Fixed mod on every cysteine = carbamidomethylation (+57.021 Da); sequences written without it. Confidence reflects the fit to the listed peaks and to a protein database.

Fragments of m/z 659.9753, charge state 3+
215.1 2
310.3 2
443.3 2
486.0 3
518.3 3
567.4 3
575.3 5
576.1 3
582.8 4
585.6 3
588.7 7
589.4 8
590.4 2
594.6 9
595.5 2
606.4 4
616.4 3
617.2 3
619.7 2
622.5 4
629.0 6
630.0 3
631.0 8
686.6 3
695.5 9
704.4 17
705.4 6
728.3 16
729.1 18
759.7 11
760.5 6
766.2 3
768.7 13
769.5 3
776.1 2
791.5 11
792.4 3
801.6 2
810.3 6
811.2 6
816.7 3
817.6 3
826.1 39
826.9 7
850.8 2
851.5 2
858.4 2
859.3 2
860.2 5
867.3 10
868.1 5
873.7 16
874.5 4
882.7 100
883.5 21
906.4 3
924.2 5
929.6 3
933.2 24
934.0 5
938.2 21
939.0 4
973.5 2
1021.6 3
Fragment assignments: 518.3 y4, 589.4 y5, 704.4 y6, 791.5 y7, 906.4 y8, 1021.6 y9, 768.7 y13^2, 826.1 y14^2, 882.7 y15^2, 933.2 y16^2, 215.1 b2, 443.3 b4, 594.6 b10^2, 873.7 y15-H2O^2, 310.3 b3-H2O, 695.5 b12^2 or y12-H2O^2, 759.7 y13-H2O^2 or y13-NH3^2, 590.4 y5 M+1, 705.4 y6 M+1, 792.4 y7 M+1
Possible identities:
1. LTLDQEEKDDSN[Deamidated]AEELK - strong
Modified residues: deamidation on N12
Elemental formula: C81H132N20O37
Calculated monoisotopic mass: 1976.9062 Da
Mass error: -1.1 ppm
Share of listed intensity explained: 55%
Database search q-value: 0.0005
Source protein: Surface lipoprotein (p65, Q5ZZN0)
Species: Mesomycoplasma hyopneumoniae
Order not shown by the fragments: Q5-K8, E14-K17

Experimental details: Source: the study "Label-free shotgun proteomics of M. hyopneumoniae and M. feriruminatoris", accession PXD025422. The study covers Mesomycoplasma hyopneumoniae 232 and Mycoplasma feriruminatoris. Conditions of this sample: strain: 232; material: cells; medium: Hayflick medium without glucose with 0.5% sodium pyruvate; time: 48 h growth. Enzyme used for proteolysis: trypsin. MS/MS on LTQ Orbitrap Velos, fragmentation by CID. Low-resolution MS/MS; allow 0.5 m/z on fragment masses.